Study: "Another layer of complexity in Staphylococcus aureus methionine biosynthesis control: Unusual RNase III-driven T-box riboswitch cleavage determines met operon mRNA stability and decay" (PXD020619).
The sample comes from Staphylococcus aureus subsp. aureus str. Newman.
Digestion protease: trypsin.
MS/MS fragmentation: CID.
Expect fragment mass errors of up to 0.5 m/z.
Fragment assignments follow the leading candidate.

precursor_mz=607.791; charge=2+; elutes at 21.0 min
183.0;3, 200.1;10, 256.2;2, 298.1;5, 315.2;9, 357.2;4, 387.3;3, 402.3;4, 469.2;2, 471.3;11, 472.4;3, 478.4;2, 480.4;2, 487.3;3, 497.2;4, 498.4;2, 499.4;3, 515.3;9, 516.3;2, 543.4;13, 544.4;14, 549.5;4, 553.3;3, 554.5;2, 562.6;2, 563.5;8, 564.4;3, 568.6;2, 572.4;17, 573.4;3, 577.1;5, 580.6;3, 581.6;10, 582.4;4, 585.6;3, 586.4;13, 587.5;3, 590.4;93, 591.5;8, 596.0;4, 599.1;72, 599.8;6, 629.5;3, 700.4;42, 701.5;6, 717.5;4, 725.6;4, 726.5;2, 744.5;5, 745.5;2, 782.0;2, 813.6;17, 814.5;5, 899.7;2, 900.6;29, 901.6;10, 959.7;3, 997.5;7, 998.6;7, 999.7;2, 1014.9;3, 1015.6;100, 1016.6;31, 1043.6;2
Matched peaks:
  200.1 b2
  256.2 y2
  298.1 b3-NH3
  315.2 b3
  357.2 y3
  402.3 b4
  471.3 y4
  472.4 y4 M+1
  487.3 a5
  515.3 b5
  516.3 b5 M+1
  572.4 y10++
  586.4 y5
  587.5 y5 M+1
  599.1 precursor-H2O++
  629.5 b6
  700.4 y6
  701.5 y6 M+1
  744.5 b7
  745.5 b7 M+1
  813.6 y7
  814.5 y7 M+1
  900.6 y8
  901.6 y8 M+1
  959.7 b9
  997.5 y9-H2O
  1015.6 y9
  1016.6 y9 M+1
  1043.6 b10-NH3
Peptide call: AQDSLNDNTTK(+8.01)
Est. probability: 99%
Monoisotopic mass: 1213.5666 Da
Cleavages seen: 9 of 10
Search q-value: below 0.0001
Neutral mass: 1213.567 Da
Residues the ladder does not order: T10-K11